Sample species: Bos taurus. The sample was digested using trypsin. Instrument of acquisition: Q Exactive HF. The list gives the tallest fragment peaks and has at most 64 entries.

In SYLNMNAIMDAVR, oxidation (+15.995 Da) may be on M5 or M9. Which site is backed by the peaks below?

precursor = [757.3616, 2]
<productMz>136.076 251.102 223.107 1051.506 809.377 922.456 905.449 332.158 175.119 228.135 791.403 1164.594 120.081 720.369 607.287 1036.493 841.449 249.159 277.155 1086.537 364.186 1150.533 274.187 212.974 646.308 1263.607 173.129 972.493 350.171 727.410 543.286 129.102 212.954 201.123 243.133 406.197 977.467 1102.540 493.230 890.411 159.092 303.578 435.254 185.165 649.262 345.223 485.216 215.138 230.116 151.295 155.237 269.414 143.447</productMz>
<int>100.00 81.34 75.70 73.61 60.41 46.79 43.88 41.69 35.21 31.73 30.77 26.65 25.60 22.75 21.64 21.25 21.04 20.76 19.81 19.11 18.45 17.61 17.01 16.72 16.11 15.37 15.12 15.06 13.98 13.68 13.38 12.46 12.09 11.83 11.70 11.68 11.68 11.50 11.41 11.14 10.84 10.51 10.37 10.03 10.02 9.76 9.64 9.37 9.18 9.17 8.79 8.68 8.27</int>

The site is M9, that is, SYLNMNAIM(ox)DAVR. The signal assigned to y6 at 720.369, y7 at 791.403 and y8 at 905.449 is compatible with M9 and not with M5.

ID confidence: confident, 99%
Matched peaks:
136.076 imm Y
175.119 y1
223.107 a2
228.135 internal LN
249.159 internal YL-CO
251.102 b2
274.187 y2
277.155 internal YL
345.223 y3
364.186 b3
543.286 y5-CH4SO
607.287 y5
720.369 y6
727.410 y7-CH4SO
791.403 y7
841.449 y8-CH4SO
890.411 b8-NH3
905.449 y8
972.493 y9-CH4SO
1036.493 y9
1086.537 y10-CH4SO
1150.533 y10
1263.607 y11
Looks chimeric with: VSYLEIYNEEVR [z=2] - b3 350.171, y6 809.377, y7 922.456, y8 1051.506, y9 1164.594